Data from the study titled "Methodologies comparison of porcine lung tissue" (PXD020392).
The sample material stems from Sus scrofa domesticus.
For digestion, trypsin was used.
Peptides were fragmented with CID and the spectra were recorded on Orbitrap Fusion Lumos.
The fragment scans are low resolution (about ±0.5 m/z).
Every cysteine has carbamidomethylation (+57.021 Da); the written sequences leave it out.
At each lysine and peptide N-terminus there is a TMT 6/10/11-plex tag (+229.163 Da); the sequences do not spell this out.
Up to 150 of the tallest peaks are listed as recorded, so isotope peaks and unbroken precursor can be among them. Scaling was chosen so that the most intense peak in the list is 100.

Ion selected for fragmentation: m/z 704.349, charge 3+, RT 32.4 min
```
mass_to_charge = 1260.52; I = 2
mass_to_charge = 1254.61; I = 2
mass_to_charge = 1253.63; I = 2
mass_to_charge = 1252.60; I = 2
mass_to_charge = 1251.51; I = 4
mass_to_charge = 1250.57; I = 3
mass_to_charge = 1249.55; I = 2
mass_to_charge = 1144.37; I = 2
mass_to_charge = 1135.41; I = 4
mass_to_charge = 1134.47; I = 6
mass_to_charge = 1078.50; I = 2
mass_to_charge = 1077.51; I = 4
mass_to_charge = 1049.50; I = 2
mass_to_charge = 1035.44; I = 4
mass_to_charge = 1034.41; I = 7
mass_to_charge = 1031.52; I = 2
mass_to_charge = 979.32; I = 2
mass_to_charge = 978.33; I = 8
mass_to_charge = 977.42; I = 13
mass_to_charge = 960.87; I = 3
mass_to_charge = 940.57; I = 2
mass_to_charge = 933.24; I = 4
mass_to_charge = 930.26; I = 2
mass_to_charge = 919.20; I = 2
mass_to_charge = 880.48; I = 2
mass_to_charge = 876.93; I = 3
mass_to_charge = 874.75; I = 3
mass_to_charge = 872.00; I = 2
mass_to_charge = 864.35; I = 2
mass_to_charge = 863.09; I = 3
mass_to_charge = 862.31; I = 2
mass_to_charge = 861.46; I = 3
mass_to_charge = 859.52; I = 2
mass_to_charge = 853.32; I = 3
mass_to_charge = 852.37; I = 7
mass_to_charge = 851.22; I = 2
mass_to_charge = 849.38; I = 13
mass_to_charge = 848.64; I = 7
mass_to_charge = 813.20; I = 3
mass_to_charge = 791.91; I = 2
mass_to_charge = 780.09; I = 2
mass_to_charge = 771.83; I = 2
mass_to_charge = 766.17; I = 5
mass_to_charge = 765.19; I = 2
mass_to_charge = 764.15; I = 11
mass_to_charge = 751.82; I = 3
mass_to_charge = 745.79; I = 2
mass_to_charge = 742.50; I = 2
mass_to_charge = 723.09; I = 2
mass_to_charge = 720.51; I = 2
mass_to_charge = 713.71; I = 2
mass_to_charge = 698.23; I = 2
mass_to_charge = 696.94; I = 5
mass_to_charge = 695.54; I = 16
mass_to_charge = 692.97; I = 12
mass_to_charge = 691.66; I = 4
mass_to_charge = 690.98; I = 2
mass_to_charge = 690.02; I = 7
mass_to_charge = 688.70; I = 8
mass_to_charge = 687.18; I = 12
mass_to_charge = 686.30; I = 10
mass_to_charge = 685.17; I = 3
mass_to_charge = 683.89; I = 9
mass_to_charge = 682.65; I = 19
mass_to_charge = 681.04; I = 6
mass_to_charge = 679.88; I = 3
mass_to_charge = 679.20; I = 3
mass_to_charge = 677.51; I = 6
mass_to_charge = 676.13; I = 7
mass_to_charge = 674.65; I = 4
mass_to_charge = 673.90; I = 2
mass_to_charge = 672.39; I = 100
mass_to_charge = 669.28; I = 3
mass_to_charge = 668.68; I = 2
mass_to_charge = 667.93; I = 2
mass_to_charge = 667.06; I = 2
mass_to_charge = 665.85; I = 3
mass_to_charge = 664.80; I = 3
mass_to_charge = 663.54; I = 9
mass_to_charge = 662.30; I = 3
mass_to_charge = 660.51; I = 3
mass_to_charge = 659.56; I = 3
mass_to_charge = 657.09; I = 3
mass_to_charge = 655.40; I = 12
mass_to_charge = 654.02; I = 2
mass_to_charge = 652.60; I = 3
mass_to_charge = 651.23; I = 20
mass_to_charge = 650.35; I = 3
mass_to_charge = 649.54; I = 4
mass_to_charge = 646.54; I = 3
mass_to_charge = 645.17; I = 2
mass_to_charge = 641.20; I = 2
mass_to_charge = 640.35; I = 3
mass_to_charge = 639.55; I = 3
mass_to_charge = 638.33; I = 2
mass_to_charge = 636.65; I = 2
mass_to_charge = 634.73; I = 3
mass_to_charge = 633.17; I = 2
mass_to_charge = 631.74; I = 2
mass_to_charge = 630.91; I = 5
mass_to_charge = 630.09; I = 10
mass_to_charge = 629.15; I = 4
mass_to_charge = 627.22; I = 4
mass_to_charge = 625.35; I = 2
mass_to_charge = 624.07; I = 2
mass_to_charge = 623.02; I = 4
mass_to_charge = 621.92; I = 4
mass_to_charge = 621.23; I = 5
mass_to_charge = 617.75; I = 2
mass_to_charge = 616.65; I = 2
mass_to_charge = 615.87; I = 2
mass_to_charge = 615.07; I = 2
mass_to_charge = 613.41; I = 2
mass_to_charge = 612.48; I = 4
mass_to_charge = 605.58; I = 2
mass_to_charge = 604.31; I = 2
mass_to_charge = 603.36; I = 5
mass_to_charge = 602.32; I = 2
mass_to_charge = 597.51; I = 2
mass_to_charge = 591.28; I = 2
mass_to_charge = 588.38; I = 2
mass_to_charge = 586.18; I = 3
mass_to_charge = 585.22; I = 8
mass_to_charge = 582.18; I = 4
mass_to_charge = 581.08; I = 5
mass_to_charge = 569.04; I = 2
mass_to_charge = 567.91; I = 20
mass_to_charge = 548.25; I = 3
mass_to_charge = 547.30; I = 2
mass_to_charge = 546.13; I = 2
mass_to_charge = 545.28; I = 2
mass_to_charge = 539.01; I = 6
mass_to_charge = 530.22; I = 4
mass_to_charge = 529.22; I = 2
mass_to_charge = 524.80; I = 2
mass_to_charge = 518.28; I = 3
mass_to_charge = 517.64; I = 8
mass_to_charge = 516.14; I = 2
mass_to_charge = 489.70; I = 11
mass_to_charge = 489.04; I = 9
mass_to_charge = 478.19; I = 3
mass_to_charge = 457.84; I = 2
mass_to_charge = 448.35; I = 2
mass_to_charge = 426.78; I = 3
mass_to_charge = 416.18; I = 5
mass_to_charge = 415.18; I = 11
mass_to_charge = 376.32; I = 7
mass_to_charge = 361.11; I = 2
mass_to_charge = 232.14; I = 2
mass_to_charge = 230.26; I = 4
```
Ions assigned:
977.42: y9
489.70: y9(2+)
1034.41: y10
517.64: y10(2+)
630.09: y12(2+)
764.15: y15(2+)
849.38: y17(2+)
415.18: b2
585.22: b4
852.37: b7
1077.51: b9
1134.47: b10
567.91: b10(2+)
586.18: b4 13C
853.32: b7 13C
978.33: y9 13C
1035.44: y10 13C
1078.50: b9 13C
1135.41: b10 13C
ID: GQP[Oxidation]GPP[Oxidation]GPQGP[Oxidation]P[Oxidation]GIGYEGR
Probability correct: 0.70
Observed mass: 2110.025 Da